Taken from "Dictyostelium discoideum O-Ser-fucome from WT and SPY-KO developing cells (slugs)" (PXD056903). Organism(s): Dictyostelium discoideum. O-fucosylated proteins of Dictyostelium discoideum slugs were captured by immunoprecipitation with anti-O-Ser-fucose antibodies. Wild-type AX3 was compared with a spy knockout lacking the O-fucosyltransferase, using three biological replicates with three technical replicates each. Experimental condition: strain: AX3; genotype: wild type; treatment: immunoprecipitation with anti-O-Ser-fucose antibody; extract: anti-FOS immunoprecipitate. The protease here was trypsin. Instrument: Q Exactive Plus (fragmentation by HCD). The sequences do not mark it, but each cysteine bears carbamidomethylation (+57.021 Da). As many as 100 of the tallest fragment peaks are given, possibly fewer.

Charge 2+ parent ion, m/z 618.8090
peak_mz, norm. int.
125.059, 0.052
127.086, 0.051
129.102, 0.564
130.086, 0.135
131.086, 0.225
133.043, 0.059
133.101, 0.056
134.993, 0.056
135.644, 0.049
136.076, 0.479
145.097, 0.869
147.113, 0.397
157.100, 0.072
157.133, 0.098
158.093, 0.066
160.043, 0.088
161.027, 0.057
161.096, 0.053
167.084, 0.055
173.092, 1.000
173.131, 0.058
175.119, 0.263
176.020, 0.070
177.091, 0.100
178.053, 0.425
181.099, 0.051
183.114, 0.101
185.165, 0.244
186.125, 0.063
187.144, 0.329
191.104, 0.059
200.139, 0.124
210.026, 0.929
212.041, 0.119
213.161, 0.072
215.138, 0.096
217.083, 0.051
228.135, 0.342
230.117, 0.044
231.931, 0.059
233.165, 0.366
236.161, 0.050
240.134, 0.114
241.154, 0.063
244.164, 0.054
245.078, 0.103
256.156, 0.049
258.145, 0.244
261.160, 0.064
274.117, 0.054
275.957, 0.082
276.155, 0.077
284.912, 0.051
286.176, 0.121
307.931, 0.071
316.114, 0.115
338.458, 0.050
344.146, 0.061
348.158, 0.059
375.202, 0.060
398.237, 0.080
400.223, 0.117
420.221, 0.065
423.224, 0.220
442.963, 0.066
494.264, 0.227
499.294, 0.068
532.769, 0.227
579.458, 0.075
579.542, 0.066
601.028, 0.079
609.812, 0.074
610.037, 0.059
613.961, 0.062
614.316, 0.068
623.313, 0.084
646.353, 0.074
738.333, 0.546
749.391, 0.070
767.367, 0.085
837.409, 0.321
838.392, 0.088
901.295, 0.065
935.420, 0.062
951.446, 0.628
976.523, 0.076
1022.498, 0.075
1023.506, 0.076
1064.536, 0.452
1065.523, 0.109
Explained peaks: 147.113 = y1, 276.155 = y2, 423.224 = y3, 494.264 = y4, 623.313 = y5, 738.333 = y6, 837.409 = y7, 951.446 = y8, 1064.536 = y9, 532.769 = y9++, 173.092 = b2, 286.176 = b3, 400.223 = b4, 499.294 = b5, 614.316 = b6, 129.102 = y1-H2O, 130.086 = y1-NH3, 258.145 = y2-H2O, 145.097 = a2, 609.812 = p-H2O++, 200.139 = internal LN-CO, 217.083 = internal DE-CO, 228.135 = internal LN, 245.078 = internal DE, 316.114 = internal DEA, 344.146 = internal VDE, 348.158 = internal EAF
Best candidate: TALNVDEAFEK (confident)
Theoretical neutral mass: 1235.6034 Da; Matched intensity: 51%; Cleavages seen: 9 of 10; Source protein: Ras-related protein Rab-2B (rab2B, Q559X6); Location: 170-180; Neutral mass: 1235.603 Da; Order not shown by the fragments: T1-A2